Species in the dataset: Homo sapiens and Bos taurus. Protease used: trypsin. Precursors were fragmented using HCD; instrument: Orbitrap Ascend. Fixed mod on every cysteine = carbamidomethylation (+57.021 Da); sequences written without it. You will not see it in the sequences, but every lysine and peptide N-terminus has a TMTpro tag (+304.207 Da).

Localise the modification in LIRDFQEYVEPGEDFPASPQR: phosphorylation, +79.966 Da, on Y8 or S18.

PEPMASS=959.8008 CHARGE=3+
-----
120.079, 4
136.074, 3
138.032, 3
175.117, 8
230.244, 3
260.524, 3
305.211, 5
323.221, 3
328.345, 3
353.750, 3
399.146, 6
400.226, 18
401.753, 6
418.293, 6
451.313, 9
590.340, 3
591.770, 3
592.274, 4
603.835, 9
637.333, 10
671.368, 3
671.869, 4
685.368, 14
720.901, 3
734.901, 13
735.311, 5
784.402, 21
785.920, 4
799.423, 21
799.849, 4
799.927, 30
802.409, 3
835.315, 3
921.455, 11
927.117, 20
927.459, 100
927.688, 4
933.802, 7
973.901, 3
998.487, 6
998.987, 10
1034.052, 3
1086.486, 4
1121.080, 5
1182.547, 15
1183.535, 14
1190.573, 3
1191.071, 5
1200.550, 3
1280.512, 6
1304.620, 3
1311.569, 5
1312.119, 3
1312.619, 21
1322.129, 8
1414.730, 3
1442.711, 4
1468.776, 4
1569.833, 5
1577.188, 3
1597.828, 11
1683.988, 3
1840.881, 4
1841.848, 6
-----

The modification is assigned to S18: LIRDFQEYVEPGEDFPAS(ph)PQR. b8^2+ at 685.368, b9^2+ at 734.901 and b10^2+ at 799.423 will fit S18 but will not fit Y8.

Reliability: 0.90
Peak assignments:
  175.117 y1
  400.226 y3
  735.311 y6
  1280.512 y11
  418.293 b1
  401.753 b4^2+
  603.835 b7^2+
  685.368 b8^2+
  1468.776 b9
  734.901 b9^2+
  1597.828 b10
  799.423 b10^2+
  998.487 b14^2+
  637.333 y6-98
  784.402 y7-98
  1182.547 y11-98
  591.770 y11-98^2+
  1311.569 y12-98
  1190.573 b18-98^2+
  1569.833 a10
  927.117 precursor-98^3+
  399.146 internal PGED
  120.079 imm(F)
  136.074 imm(Y)
  305.211 intact tag
  592.274 y11-98^2+ 13C
  799.927 b10^2+ 13C
  998.987 b14^2+ 13C
  1191.071 b18-98^2+ 13C